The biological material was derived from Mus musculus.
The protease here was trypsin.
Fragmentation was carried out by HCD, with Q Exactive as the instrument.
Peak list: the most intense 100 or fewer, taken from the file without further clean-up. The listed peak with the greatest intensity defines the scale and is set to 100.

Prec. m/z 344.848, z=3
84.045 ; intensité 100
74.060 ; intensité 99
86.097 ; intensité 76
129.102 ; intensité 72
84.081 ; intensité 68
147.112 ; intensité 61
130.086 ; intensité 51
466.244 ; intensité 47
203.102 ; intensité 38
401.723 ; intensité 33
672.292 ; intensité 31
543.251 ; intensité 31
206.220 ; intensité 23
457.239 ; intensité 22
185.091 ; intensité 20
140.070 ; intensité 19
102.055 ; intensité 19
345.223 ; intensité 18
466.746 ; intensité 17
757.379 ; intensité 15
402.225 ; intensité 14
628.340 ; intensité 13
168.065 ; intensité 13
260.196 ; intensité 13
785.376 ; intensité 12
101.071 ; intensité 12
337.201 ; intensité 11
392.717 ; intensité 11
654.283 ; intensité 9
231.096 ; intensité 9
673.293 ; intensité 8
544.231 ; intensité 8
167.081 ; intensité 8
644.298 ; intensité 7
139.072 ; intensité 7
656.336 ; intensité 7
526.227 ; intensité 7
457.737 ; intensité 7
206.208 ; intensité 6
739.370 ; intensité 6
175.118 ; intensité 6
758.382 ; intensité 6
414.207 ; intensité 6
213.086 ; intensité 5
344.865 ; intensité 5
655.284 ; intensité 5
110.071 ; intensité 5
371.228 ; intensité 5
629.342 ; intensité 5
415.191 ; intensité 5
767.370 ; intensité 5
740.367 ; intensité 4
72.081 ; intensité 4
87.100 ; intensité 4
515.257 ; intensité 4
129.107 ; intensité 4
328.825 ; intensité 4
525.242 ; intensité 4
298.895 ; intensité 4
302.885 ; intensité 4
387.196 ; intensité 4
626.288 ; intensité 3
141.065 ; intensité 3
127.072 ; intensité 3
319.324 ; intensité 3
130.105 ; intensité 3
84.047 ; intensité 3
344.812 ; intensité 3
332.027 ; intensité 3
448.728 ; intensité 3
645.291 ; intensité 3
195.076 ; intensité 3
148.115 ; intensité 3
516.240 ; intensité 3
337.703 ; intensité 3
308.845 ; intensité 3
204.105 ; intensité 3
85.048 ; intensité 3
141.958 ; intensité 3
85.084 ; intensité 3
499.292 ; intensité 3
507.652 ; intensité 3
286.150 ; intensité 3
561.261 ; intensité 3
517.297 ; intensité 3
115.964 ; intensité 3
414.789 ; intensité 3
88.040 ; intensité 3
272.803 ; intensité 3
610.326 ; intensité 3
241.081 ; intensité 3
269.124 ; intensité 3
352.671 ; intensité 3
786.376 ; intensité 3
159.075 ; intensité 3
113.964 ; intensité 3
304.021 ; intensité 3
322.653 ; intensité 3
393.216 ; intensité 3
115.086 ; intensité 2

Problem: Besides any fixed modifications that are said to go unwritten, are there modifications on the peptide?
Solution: No, nothing to report.

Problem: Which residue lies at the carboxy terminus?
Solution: Lysine, symbol K.

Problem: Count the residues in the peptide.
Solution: Length: 8 residues.

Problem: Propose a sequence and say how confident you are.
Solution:
- TEEREQIK | 0.85

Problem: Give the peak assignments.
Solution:
mz,ion
74.06,y1^2
84.05,imm(E-H2O)
84.08,imm(K-NH3)
85.05,imm(E-H2O) isotope
85.08,imm(K-NH3) isotope
86.10,imm(L/I)
87.10,imm(L/I) isotope
101.07,imm(Q)
102.06,imm(E)
129.10,y1-H2O
130.09,y1-NH3
130.11,y1-H2O isotope
147.11,y1
148.12,y1 isotope
203.10,a2
204.11,a2 isotope
213.09,b2-H2O
231.10,b2
260.20,y2
286.15,internal ER
337.20,y5^2
337.70,y5^2 isotope
371.23,y3-NH3
392.72,y6-H2O^2
393.22,y6-H2O^2 isotope
401.72,y6^2
402.23,y6^2 isotope
414.21,internal REQ
415.19,internal EER
457.24,y7-H2O^2
457.74,y7-H2O^2 isotope
466.24,y7^2
466.75,y7^2 isotope
499.29,y4-H2O
516.24,b4
517.30,y4
543.25,internal EREQ
544.23,internal EERE

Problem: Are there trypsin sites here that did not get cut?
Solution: 1: after R4.

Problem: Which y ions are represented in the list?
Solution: y1, y2, y4, y5, y6 and y7.

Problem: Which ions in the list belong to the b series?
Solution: b2 and b4.

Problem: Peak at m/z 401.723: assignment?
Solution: That's y6^2 at m/z 401.723, in other words the last 6 residues (EREQIK), charge 2+.